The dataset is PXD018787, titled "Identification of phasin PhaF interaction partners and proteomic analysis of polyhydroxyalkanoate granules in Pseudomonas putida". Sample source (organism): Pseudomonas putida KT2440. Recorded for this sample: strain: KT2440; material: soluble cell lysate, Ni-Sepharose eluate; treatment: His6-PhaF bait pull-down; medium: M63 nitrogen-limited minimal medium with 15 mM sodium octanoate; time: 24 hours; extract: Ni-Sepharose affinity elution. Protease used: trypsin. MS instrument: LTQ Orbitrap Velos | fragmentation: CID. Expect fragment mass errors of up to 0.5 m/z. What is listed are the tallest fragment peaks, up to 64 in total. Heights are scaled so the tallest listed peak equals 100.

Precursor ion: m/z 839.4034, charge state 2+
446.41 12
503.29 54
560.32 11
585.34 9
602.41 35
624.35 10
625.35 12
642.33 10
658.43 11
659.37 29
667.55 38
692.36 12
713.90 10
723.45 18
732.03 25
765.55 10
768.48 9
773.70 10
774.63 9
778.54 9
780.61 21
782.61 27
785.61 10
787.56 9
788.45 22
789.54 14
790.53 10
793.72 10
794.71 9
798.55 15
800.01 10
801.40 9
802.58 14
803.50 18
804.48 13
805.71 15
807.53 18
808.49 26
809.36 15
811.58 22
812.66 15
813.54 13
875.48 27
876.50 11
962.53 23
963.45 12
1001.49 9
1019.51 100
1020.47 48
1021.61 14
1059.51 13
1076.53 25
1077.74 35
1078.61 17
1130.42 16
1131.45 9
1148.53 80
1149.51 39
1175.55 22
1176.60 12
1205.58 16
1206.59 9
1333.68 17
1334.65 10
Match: NTEK(+57.02)EGSSWVGGIEK - 0.60; NTEKE(+57.02)GSSWVGGIEK - 0.10
Too few site-determining ions to place the modification firmly.
Neutral mass: 1676.792 Da
Annotation (best match):
446.41 12 y4
503.29 54 y5
560.32 11 ?
585.34 9 y6-NH3
602.41 35 y6
624.35 10 ?
625.35 12 ?
642.33 10 b5-NH3
658.43 11 ?
659.37 29 b5
667.55 38 y12^2
692.36 12 ?
713.90 10 ?
723.45 18 ?
732.03 25 y13^2
765.55 10 ?
768.48 9 ?
773.70 10 ?
774.63 9 ?
778.54 9 ?
780.61 21 ?
782.61 27 y14^2
785.61 10 ?
787.56 9 ?
788.45 22 y7
789.54 14 y7 iso1
790.53 10 ?
793.72 10 ?
794.71 9 ?
798.55 15 ?
800.01 10 ?
801.40 9 ?
802.58 14 ?
803.50 18 b7
804.48 13 ?
805.71 15 ?
807.53 18 ?
808.49 26 ?
809.36 15 ?
811.58 22 ?
812.66 15 ?
813.54 13 ?
875.48 27 y8
876.50 11 y8 iso1
962.53 23 y9
963.45 12 y9 iso1
1001.49 9 y10-H2O
1019.51 100 y10
1020.47 48 y10 iso1
1021.61 14 ?
1059.51 13 ?
1076.53 25 b9
1077.74 35 ?
1078.61 17 ?
1130.42 16 ?
1131.45 9 ?
1148.53 80 y11
1149.51 39 y11 iso1
1175.55 22 b10
1176.60 12 b10 iso1
1205.58 16 ?
1206.59 9 ?
1333.68 17 y12
1334.65 10 y12 iso1